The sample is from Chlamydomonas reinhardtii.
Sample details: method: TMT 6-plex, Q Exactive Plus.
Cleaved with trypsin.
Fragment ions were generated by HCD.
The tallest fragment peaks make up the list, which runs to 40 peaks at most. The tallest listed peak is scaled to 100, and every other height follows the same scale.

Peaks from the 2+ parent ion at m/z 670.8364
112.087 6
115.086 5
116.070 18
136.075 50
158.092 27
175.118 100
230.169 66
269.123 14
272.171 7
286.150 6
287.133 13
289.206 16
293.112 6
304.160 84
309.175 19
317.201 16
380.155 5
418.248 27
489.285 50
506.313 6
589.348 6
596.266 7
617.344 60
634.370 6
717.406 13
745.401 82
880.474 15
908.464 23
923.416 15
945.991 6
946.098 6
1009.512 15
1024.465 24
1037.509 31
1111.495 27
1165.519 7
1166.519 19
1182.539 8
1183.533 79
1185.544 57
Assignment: (tmt)-STAQQYEER (confidence 0.99)
PTMs: a TMT 6/10/11-plex tag on the N-terminus; Elemental formula: C53[13C]4H90N15[15N]O21; Calculated monoisotopic mass: 1339.6571 Da; Error: +0.9 ppm; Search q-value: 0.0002; Protein match: Kinesin motor domain-containing protein (CHLRE_12g546100v5, A0A2K3D6I6); Protein positions: 596-604; Taxon: Chlamydomonas reinhardtii; Neutral mass: 1339.658 Da
Marked peaks:
112.087 6 immonium R-NH3
115.086 5 ?
116.070 18 ?
136.075 50 immonium Y
158.092 27 y1-NH3
175.118 100 y1
230.169 66 cleaved tag
269.123 14 ?
272.171 7 ?
286.150 6 y2-H2O
287.133 13 y2-NH3
289.206 16 a1
293.112 6 YE internal
304.160 84 y2
309.175 19 ?
317.201 16 b1
380.155 5 ?
418.248 27 b2
489.285 50 b3
506.313 6 ?
589.348 6 a4
596.266 7 y4
617.344 60 b4
634.370 6 ?
717.406 13 a5
745.401 82 b5
880.474 15 a6
908.464 23 b6
923.416 15 y7
945.991 6 ?
946.098 6 ?
1009.512 15 a7
1024.465 24 y8
1037.509 31 b7
1111.495 27 ?
1165.519 7 ?
1166.519 19 ?
1182.539 8 ?
1183.533 79 ?
1185.544 57 ?